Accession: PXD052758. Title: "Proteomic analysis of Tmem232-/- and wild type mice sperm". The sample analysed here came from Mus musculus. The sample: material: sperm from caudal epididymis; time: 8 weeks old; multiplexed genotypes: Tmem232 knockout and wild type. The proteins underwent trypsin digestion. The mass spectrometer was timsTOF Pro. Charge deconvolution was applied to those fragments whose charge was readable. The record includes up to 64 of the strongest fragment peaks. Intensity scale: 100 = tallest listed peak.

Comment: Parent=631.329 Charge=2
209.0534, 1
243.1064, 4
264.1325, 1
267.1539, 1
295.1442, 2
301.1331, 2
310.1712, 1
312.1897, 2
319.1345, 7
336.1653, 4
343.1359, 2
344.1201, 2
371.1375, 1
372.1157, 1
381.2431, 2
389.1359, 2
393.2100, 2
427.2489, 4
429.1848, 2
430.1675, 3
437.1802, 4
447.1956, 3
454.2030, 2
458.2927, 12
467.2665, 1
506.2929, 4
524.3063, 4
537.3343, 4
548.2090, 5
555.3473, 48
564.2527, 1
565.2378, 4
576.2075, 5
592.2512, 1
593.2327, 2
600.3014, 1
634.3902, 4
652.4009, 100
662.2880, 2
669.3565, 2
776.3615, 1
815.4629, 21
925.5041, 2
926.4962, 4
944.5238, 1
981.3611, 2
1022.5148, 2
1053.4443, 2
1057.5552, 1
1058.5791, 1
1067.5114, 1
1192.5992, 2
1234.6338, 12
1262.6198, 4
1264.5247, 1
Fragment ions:
m/z 458.2927: y4
m/z 555.3473: y5
m/z 652.4009: y6
m/z 815.4629: y7
m/z 1057.5552: y9
m/z 319.1345: b3
m/z 447.1956: b4
m/z 537.3343: y5-H2O
m/z 634.3902: y6-H2O
m/z 925.5041: y8-H2O
m/z 926.4962: y8-NH3
m/z 301.1331: b3-H2O
m/z 429.1848: b4-H2O
m/z 430.1675: b4-NH3
m/z 592.2512: b5-H2O
m/z 593.2327: b5-NH3
m/z 243.1064: internal NQ
m/z 312.1897: internal PTL
m/z 393.2100: internal PPPT
m/z 506.2929: internal PPPTL
Sequence: GFNQYPPPTLK
Assignment confidence: 0.99
Mods: none
Formula: C60H88N14O16
Intensity explained: 73%
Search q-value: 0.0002
From protein: Collagen alpha-5(VI) chain (Col6a5, A6H584)
Order taken from the database: G1-F2, P8-K11